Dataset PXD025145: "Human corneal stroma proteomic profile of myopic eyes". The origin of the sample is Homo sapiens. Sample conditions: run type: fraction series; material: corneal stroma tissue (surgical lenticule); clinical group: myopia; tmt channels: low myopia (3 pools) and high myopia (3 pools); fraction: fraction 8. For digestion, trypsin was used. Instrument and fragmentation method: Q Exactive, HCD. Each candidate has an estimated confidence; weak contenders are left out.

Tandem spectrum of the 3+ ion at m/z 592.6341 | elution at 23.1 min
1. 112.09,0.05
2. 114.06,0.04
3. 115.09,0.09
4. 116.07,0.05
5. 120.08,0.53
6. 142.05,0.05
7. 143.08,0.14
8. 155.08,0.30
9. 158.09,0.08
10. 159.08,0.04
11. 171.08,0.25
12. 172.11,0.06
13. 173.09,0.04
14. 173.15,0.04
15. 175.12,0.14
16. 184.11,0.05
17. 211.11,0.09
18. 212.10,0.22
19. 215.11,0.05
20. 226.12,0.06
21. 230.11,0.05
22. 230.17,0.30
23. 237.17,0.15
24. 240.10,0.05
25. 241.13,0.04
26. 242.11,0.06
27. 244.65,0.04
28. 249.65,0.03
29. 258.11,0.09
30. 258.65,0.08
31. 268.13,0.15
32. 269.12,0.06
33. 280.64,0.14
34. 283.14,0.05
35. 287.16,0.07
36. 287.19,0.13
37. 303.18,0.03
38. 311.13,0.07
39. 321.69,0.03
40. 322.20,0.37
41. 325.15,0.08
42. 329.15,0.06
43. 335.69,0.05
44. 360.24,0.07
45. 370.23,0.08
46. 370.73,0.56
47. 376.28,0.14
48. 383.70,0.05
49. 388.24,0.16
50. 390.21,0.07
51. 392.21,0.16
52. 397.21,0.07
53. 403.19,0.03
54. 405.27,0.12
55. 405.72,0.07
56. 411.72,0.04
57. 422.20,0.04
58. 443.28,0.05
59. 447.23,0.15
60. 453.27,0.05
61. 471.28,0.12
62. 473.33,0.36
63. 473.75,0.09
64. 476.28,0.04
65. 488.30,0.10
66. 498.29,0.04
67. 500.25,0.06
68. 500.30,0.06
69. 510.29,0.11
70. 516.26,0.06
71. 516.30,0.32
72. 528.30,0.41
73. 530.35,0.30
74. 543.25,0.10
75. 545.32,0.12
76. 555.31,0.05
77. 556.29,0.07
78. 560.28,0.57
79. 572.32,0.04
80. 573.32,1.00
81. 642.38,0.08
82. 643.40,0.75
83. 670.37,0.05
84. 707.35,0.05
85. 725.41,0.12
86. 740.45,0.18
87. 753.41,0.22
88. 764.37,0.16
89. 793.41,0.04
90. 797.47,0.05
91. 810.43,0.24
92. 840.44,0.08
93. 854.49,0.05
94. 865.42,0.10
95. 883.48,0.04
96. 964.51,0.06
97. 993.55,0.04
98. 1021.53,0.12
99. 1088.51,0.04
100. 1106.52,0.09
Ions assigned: 175.12 y1 | 303.18 y3 | 390.21 y4 | 447.23 y5 | 560.28 y6 | 280.64 y6++ | 707.35 y7 | 764.37 y8 | 865.42 y9 | 1106.52 y12 | 287.19 b1 | 388.24 b2 | 516.30 b3 | 573.32 b4 | 670.37 b5 | 840.44 b7 | 158.09 y1-NH3 | 215.11 y2-NH3 | 543.25 y6-NH3 | 1088.51 y12-H2O | 370.23 b2-H2O | 498.29 b3-H2O | 555.31 b4-H2O | 556.29 b4-NH3 | 360.24 a2 | 488.30 a3 | 545.32 a4 | 212.10 GAT-H2O internal | 230.11 GAT internal | 240.10 P[Oxidation]GS-H2O internal | 242.11 P[Oxidation]GA internal | 258.11 P[Oxidation]GS internal | 268.13 GPP[Oxidation] internal | 283.14 QGP internal | 325.15 GPP[Oxidation]G internal | 329.15 P[Oxidation]GSA internal | 112.09 imm R-NH3 | 120.08 imm F | 230.17 intact tag
Call: [TMT6plex]-GTQGPP[Oxidation]GATGFP[Oxidation]GSAGR, moderate, 75%; else something unlisted, very weak, 25%
Precursor neutral mass: 1774.880 Da